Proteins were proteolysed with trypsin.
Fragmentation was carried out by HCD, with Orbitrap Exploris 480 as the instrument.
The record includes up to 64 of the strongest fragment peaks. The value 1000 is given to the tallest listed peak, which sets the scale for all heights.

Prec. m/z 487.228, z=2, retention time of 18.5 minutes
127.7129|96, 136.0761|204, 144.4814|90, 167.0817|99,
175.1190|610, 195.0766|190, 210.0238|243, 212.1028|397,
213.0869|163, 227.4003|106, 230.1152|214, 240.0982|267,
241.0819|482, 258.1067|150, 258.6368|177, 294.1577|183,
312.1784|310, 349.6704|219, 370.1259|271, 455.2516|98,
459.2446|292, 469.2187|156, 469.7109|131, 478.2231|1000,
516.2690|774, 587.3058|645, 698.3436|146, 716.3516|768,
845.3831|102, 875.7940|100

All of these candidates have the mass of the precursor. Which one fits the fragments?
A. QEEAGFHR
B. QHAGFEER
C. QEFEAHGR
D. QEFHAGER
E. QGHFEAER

Select A (QEEAGFHR).

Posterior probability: 0.99
What each peak is:
m/z 175.1190: y1
m/z 312.1784: y2
m/z 459.2446: y3
m/z 516.2690: y4
m/z 258.6368: y4^2
m/z 587.3058: y5
m/z 294.1577: y5^2
m/z 716.3516: y6
m/z 845.3831: y7
m/z 258.1067: b2
m/z 698.3436: y6-H2O
m/z 349.6704: y6-H2O^2
m/z 240.0982: b2-H2O
m/z 241.0819: b2-NH3
m/z 370.1259: b3-NH3
m/z 230.1152: a2
m/z 478.2231: precursor-H2O^2